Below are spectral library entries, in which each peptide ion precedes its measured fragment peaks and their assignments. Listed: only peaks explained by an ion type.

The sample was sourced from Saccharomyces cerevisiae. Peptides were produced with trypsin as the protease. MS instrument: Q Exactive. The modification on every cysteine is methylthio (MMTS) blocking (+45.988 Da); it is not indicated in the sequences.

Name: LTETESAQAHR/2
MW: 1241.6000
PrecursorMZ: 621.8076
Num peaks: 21
86.097 62 imm. L/I
102.055 28 imm. E
110.071 8 imm. H
175.118 45 y1
187.144 64 a2
197.128 57 b2-H2O
203.102 13 internal TE-CO
213.086 11 internal TE-H2O
215.138 25 b2
231.097 29 internal TE
312.177 25 y2
326.170 26 b3-H2O
383.211 22 y3
511.271 37 y4
514.742 11 y9++
565.264 8 y10++
582.309 32 y5
669.341 96 y6
798.381 61 y7
899.429 100 y8
1028.475 76 y9
ID confidence: very strong

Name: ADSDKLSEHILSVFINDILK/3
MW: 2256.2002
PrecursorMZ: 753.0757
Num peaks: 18
187.070 17 b2
187.144 47 y3++
201.122 12 internal LS
228.134 19 internal IN
343.160 30 internal IND
373.282 11 y3
490.228 18 internal FIND
492.223 100 b9++
548.765 13 b10++
549.269 13 b10++ iso1
602.354 13 y5
715.429 15 y6
846.381 56 b8
862.495 52 y7
961.556 15 y8
983.437 43 b9
1048.604 71 y9
1161.676 95 y10
ID confidence: very strong

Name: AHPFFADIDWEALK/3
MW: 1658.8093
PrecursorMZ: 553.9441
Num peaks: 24
120.081 83 imm. F
129.102 43 y1-H2O
130.086 38 y1-NH3
147.112 58 y1
159.091 40 imm. W
209.103 73 b2
217.133 17 internal PF-CO
235.120 12 internal HP
245.127 53 internal PF
260.196 15 y2
302.112 41 internal DW
316.125 14 internal WE
331.232 51 y3
387.164 15 internal WEA
392.196 35 internal PFF
431.154 43 internal DWE
453.222 15 b4
460.273 43 y4
578.259 100 internal PFFAD
600.294 52 b5
646.350 67 y5
761.380 98 y6
786.358 60 b7
874.453 12 y7
ID confidence: very strong